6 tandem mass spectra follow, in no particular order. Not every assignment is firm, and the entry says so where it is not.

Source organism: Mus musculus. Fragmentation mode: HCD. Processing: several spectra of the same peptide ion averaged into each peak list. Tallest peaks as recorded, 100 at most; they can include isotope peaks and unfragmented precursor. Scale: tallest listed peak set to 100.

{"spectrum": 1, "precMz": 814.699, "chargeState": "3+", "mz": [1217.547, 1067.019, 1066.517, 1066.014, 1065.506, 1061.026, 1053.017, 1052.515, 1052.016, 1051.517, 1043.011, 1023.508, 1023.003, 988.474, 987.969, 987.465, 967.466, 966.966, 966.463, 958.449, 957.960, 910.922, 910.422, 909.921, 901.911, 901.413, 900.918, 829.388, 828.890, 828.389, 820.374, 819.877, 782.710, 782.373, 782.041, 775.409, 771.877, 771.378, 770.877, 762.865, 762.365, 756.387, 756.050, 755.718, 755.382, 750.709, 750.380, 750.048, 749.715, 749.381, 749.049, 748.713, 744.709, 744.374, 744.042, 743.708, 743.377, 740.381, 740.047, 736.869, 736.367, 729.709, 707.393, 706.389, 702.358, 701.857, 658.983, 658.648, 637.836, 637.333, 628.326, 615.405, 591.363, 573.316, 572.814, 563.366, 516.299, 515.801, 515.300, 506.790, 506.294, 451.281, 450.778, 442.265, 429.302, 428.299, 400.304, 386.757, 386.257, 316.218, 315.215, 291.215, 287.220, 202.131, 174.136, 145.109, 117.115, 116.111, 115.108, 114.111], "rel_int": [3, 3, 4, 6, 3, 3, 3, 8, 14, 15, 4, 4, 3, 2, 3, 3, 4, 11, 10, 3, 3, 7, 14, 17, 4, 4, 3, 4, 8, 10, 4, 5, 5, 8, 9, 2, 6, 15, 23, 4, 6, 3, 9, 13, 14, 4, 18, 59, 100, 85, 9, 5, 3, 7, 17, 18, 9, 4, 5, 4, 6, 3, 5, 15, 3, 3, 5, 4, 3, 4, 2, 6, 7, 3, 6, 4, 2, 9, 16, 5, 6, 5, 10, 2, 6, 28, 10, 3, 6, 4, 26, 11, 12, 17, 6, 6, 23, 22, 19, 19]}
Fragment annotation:
291.215  y1
615.405  y4
386.257  y5^2
450.778  y6^2
515.300  y7^2
572.814  y8^2
637.333  y9^2
701.857  y10^2
202.131  b1
315.215  b2
428.299  b3
591.363  b4
706.389  b5
429.302  y2-18
442.265  y6-17^2
506.294  y7-18^2
628.326  y9-18^2
736.367  y11-98^2
775.409  b6-98
174.136  a1
287.220  a2
400.304  a3
563.366  a4
782.041  p-98^3
145.109  tag ion
114.111  reporter
115.108  reporter
116.111  reporter
117.115  reporter
316.218  b2 iso1
386.757  y5^2 iso1
451.281  y6^2 iso1
506.790  y7-18^2 iso1
515.801  y7^2 iso1
516.299  y7^2 iso2
573.316  y8^2 iso1
637.836  y9^2 iso1
702.358  y10^2 iso1
707.393  b5 iso1
736.869  y11-98^2 iso1
782.373  p-98^3 iso1
782.710  p-98^3 iso2
Call: [iTRAQ4plex]-GLLYDS[Phospho]S[Phospho]EEDEERPARK[iTRAQ4plex] 0.99
Formula: C91[13C]6H158N26[15N]2O41P2; Share of listed intensity explained: 37%; Bonds covered: 13 of 16

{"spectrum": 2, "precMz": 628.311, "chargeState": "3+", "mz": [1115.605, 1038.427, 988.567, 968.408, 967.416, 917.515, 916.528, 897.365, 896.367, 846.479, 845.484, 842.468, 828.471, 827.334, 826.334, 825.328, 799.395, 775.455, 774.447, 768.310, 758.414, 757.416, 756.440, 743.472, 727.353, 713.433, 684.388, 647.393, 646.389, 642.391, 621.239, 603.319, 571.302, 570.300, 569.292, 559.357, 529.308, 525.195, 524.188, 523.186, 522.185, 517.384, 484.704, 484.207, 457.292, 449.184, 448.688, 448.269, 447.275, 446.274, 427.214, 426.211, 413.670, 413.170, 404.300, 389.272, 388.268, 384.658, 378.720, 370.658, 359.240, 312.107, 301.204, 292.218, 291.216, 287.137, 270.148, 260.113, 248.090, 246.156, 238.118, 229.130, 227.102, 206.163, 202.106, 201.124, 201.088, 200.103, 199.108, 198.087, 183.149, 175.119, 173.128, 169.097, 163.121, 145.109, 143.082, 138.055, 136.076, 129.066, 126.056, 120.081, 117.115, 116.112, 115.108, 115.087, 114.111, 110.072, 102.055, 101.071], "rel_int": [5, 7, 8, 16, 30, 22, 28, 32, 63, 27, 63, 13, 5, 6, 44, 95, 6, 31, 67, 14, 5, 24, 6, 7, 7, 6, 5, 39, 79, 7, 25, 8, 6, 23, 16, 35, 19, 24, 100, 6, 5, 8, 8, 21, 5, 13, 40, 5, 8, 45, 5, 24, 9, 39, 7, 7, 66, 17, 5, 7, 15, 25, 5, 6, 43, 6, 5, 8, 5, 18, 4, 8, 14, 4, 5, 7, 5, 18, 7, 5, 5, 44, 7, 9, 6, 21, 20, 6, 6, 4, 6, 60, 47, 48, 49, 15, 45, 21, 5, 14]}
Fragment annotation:
175.119  y1
246.156  y2
359.240  y3
446.274  y4
559.357  y5
646.389  y6
774.447  y7
845.484  y8
916.528  y9
312.107  b1
524.188  b3
621.239  b4
768.310  b5
825.328  b6
896.367  b7
229.130  y2-17
756.440  y7-18
757.416  y7-17
378.720  y7-18^2
426.211  b3-98
727.353  b6-98
115.087  int AA-28
129.066  int GA
143.082  int AA
173.128  int SL-28
200.103  int AQ
201.124  int SL
287.137  int AQS
101.071  Q immonium
120.081  F immonium
145.109  tag ion
114.111  reporter
115.108  reporter
116.112  reporter
117.115  reporter
427.214  b3-98 iso1
447.275  y4 iso1
525.195  b3 iso1
647.393  y6 iso1
758.414  y7-17 iso1
775.455  y7 iso1
826.334  b6 iso1
827.334  b6 iso2
846.479  y8 iso1
897.365  b7 iso1
Call: [iTRAQ4plex]-S[Phospho]PDPFGAAAAQSLSLAR 0.99
Formula: C76[13C]3H128N22[15N]O28P; Share of listed intensity explained: 68%; Bonds covered: 15 of 16

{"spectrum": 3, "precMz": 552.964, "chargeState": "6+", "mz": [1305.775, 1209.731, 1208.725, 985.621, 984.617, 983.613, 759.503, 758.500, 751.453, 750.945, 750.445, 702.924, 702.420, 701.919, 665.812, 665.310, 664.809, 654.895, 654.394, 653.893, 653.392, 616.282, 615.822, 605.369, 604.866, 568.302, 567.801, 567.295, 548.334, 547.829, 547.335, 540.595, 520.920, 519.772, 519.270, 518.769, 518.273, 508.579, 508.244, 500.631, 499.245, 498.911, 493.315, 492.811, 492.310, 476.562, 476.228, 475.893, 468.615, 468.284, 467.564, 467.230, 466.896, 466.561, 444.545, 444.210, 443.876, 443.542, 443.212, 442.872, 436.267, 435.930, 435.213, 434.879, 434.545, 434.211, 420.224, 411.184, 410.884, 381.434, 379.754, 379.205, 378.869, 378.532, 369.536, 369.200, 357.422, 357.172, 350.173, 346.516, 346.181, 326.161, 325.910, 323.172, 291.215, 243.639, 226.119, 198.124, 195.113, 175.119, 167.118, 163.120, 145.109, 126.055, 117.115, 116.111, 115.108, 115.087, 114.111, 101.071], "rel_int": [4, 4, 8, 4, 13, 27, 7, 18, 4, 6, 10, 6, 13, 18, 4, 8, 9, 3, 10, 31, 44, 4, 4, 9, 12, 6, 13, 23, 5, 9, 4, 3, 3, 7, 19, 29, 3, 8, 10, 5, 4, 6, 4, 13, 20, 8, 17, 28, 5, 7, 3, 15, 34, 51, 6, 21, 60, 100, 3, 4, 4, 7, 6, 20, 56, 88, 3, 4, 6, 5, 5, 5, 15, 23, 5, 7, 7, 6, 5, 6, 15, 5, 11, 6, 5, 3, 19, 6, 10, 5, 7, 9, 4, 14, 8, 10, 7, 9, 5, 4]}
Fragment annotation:
175.119  y1
758.500  y5
379.754  y5^2
983.613  y7
492.310  y7^2
1208.725  y9
604.866  y9^2
1305.775  y10
653.392  y10^2
435.930  y10^3
701.919  y11^2
468.284  y11^3
750.445  y12^2
500.631  y12^3
323.172  b7^3
616.282  b9^2
664.809  b10^2
443.542  b10^3
475.893  b11^3
508.244  b12^3
540.595  b13^3
547.335  y8-18^2
547.829  y8-17^2
518.769  b8-98^2
567.295  b9-98^2
615.822  b10-98^2
167.118  int PP-28
195.113  int PP
198.124  int PQ-28
226.119  int PQ
420.224  int PPPQ
101.071  Q immonium
145.109  tag ion
114.111  reporter
115.108  reporter
116.111  reporter
117.115  reporter
436.267  y10^3 iso1
443.876  b10^3 iso1
444.210  b10^3 iso2
444.545  b10^3 iso3
468.615  y11^3 iso1
476.228  b11^3 iso1
476.562  b11^3 iso2
492.811  y7^2 iso1
493.315  y7^2 iso2
508.579  b12^3 iso1
519.270  b8-98^2 iso1
519.772  b8-98^2 iso2
548.334  y8-17^2 iso1
567.801  b9-98^2 iso1
568.302  b9-98^2 iso2
605.369  y9^2 iso1
653.893  y10^2 iso1
654.394  y10^2 iso2
654.895  y10^2 iso3
665.310  b10^2 iso1
665.812  b10^2 iso2
702.420  y11^2 iso1
702.924  y11^2 iso2
750.945  y12^2 iso1
751.453  y12^2 iso2
759.503  y5 iso1
984.617  y7 iso1
985.621  y7 iso2
1209.731  y9 iso1
Call: [iTRAQ4plex]-VISHDRDS[Phospho]PPPPPPPPPPPQPQPTLK[iTRAQ4plex]R 0.95 / [iTRAQ4plex]-VIS[Phospho]HDRDSPPPPPPPPPPPQPQPTLK[iTRAQ4plex]R 0.05
Formula: C142[13C]6H235N40[15N]2O42P; Share of listed intensity explained: 64%; Bonds covered: 13 of 26

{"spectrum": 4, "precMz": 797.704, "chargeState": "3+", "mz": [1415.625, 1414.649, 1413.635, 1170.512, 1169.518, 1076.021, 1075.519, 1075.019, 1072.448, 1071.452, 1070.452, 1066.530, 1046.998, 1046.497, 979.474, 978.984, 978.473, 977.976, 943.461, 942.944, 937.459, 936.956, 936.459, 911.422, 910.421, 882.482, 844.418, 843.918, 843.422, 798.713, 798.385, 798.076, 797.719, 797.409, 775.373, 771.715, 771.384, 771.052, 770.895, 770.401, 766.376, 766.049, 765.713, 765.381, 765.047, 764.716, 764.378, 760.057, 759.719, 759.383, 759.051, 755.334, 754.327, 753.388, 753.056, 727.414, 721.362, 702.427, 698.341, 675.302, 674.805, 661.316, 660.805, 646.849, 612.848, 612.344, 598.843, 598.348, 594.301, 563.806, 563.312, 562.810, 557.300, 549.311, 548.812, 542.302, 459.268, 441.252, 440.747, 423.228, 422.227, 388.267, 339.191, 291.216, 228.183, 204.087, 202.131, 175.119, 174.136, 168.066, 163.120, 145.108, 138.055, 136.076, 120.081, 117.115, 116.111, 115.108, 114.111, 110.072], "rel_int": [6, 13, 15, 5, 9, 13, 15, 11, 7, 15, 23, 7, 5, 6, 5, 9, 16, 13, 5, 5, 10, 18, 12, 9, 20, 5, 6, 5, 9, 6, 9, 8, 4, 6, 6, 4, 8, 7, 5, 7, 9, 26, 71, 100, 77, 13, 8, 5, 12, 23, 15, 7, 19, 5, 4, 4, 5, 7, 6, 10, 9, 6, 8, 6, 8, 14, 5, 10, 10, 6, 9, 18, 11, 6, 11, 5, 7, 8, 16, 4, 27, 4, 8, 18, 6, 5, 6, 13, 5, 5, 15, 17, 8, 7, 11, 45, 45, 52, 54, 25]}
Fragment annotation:
175.119  y1
594.301  y6
754.327  y7
910.421  y9
1070.452  y10
1169.518  y11
1413.635  y13
843.422  y14^2
936.459  y16^2
202.131  b1
339.191  b2
977.976  y17-98^2
1046.497  y18-98^2
422.227  b3-98
440.747  b6-98^2
562.810  b8-98^2
612.344  b9-98^2
770.401  b12-98^2
942.944  b16-98^2
174.136  a1
765.047  p-98^3
441.252  int GEK[iTRAQ4plex]-18
459.268  int GEK[iTRAQ4plex]
110.072  H immonium
120.081  F immonium
145.108  tag ion
114.111  reporter
115.108  reporter
116.111  reporter
117.115  reporter
423.228  b3-98 iso1
563.312  b8-98^2 iso1
563.806  b8-98^2 iso2
612.848  b9-98^2 iso1
755.334  y7 iso1
765.381  p-98^3 iso1
765.713  p-98^3 iso2
766.049  p-98^3 iso3
770.895  b12-98^2 iso1
771.384  b12-98^2 iso2
843.918  y14^2 iso1
844.418  y14^2 iso2
911.422  y9 iso1
936.956  y16^2 iso1
937.459  y16^2 iso2
943.461  b16-98^2 iso1
978.473  y17-98^2 iso1
978.984  y17-98^2 iso2
979.474  y17-98^2 iso3
1046.998  y18-98^2 iso1
1071.452  y10 iso1
1072.448  y10 iso2
1170.512  y11 iso1
1414.649  y13 iso1
Call: [iTRAQ4plex]-GHT[Phospho]GEK[iTRAQ4plex]PFVC[Carbamidomethyl]GVC[Carbamidomethyl]GAGFSR 0.99
Formula: C94[13C]6H156N29[15N]2O31PS2; Share of listed intensity explained: 72%; Bonds covered: 11 of 18

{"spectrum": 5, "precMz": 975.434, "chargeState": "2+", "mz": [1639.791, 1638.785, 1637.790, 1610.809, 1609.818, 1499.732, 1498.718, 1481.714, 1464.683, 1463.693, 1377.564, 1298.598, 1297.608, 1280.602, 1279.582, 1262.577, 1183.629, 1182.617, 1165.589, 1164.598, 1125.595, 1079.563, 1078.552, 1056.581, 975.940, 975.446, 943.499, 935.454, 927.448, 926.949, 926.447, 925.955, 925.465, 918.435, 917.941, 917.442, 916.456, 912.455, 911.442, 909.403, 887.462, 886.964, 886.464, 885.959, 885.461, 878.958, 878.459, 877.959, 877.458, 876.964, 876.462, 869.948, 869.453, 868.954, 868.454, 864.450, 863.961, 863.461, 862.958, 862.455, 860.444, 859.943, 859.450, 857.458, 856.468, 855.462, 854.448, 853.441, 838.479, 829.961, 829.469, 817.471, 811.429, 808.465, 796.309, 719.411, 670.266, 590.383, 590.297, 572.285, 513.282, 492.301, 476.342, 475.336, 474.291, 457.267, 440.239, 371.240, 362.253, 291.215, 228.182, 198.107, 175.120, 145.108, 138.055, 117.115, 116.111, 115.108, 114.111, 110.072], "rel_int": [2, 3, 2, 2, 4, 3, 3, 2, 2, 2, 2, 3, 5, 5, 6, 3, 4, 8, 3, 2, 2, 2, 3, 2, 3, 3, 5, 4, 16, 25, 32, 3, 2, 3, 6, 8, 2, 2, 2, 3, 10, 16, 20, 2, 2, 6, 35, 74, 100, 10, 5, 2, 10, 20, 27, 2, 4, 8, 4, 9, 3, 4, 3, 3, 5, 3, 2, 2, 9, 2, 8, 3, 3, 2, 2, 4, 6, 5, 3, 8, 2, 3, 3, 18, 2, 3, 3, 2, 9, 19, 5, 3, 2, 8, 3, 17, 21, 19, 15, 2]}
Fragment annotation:
291.215  y1
362.253  y2
475.336  y3
719.411  y5
856.468  y6
943.499  y7
1056.581  y8
1280.602  y10
670.266  b4
1125.595  y9-98
1182.617  y10-98
457.267  b3-98
572.285  b4-98
796.309  b6-98
909.403  b7-98
1377.564  b11-98
926.447  p-98^2
975.446  p^2
110.072  H immonium
145.108  tag ion
114.111  reporter
115.108  reporter
116.111  reporter
117.115  reporter
476.342  y3 iso1
857.458  y6 iso1
926.949  p-98^2 iso1
927.448  p-98^2 iso2
975.940  p^2 iso1
1183.629  y10-98 iso1
Call: [iTRAQ4plex]-RS[Phospho]SDGS[Phospho]LSHEDLAK[iTRAQ4plex] 0.50 / [iTRAQ4plex]-RSS[Phospho]DGS[Phospho]LSHEDLAK[iTRAQ4plex] 0.50

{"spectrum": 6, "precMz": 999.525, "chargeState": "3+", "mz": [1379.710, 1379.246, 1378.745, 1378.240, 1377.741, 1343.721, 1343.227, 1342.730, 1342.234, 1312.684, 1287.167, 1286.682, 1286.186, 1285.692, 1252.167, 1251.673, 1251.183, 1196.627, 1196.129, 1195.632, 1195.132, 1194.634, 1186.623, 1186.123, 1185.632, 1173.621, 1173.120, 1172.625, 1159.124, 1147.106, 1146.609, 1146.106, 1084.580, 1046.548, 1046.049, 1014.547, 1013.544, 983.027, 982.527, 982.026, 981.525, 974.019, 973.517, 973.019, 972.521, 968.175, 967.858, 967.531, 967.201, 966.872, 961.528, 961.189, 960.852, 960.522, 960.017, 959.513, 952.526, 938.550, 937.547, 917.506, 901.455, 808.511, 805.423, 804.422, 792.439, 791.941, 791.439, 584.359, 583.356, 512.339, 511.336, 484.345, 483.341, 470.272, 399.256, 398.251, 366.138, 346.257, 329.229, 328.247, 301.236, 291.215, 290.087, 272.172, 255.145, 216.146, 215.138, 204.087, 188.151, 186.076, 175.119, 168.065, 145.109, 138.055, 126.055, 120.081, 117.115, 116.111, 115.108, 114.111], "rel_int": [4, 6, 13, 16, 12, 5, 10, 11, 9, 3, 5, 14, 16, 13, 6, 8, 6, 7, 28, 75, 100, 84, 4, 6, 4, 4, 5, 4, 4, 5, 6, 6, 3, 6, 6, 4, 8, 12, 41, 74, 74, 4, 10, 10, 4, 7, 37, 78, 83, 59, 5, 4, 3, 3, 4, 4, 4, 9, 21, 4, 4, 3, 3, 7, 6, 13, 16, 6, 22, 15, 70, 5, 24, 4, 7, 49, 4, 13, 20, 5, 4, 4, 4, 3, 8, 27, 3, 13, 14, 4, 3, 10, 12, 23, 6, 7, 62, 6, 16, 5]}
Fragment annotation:
175.119  y1
272.172  y2
470.272  y4
583.356  y5
1013.544  y9
1084.580  y10
1312.684  y12
791.439  y14^2
981.525  y18^2
1046.049  y19^2
1146.106  y21^2
1194.634  y22^2
1251.183  y23^2
216.146  b1
329.229  b2
255.145  y2-17
972.521  y18-18^2
973.019  y18-17^2
1185.632  y22-18^2
1285.692  y24-98^2
1342.234  y25-98^2
398.251  b3-98
511.336  b4-98
808.511  b7-98
937.547  b8-98
188.151  a1
301.236  a2
966.872  p-98^3
120.081  F immonium
145.109  tag ion
114.111  reporter
115.108  reporter
116.111  reporter
117.115  reporter
399.256  b3-98 iso1
512.339  b4-98 iso1
584.359  y5 iso1
791.941  y14^2 iso1
792.439  y14^2 iso2
938.550  b8-98 iso1
967.201  p-98^3 iso1
967.531  p-98^3 iso2
967.858  p-98^3 iso3
973.517  y18-17^2 iso1
974.019  y18-17^2 iso2
982.026  y18^2 iso1
982.527  y18^2 iso2
983.027  y18^2 iso3
1014.547  y9 iso1
1046.548  y19^2 iso1
1146.609  y21^2 iso1
1147.106  y21^2 iso2
1186.123  y22-18^2 iso1
1186.623  y22-18^2 iso2
1195.132  y22^2 iso1
1195.632  y22^2 iso2
1196.129  y22^2 iso3
1251.673  y23^2 iso1
1252.167  y23^2 iso2
1286.186  y24-98^2 iso1
1286.682  y24-98^2 iso2
1287.167  y24-98^2 iso3
1342.730  y25-98^2 iso1
1343.227  y25-98^2 iso2
1343.721  y25-98^2 iso3
Call: [iTRAQ4plex]-ALS[Phospho]LPSLEPPGELREVAPGFELPTPR 0.99
Formula: C130[13C]3H215N33[15N]O42P; Share of listed intensity explained: 85%; Bonds covered: 15 of 25